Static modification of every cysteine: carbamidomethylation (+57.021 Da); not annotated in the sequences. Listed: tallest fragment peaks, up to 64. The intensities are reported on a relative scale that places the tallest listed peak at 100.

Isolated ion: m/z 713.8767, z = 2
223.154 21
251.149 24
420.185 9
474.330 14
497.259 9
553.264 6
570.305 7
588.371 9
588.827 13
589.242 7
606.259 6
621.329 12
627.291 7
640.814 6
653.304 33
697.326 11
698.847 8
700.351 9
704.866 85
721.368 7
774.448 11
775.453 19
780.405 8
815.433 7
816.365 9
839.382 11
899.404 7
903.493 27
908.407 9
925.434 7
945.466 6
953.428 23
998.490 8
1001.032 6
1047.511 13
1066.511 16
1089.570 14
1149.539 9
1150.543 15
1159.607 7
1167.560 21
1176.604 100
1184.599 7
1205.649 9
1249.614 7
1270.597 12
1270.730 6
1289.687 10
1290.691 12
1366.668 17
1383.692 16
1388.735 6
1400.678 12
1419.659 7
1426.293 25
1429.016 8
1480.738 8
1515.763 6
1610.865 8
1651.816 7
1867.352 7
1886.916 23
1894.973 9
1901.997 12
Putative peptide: HLSWEWNLTIK
Certainty: high
Molecular formula: C68H99N17O17
Theoretical neutral mass: 1425.7405 Da
Mass error: -1.1 ppm
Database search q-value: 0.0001
From protein: Rho GDP-dissociation inhibitor 1 (Arhgdia, Q99PT1)
Protein positions: 189-199
Cleavage: one end was not made by the enzyme
Order not shown by the fragments: I10-K11
Interpreted peaks:
a2	223.154
b2	251.149
y4	474.330
y5	588.371
SWEW internal	589.242
b5	653.304
p-H2O^2	704.866
y6	774.448
b6	839.382
y7	903.493
a7	925.434
b7	953.428
b8	1066.511
y8	1089.570
b9-H2O	1149.539
b9	1167.560
y9	1176.604
y10	1289.687
y10 iso1	1290.691

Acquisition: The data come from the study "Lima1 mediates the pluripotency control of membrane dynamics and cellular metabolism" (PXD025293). Taxonomy: Mus musculus. Sample details: treatment: proximity-dependent biotinylation of Lima1 interactors; extract: anti-biotin antibody enrichment of biotinylated peptides. Digestion protease: trypsin. MS instrument: timsTOF Pro. These are deconvoluted peaks, so an ion of higher charge, the precursor included, can appear at its 1+ m/z.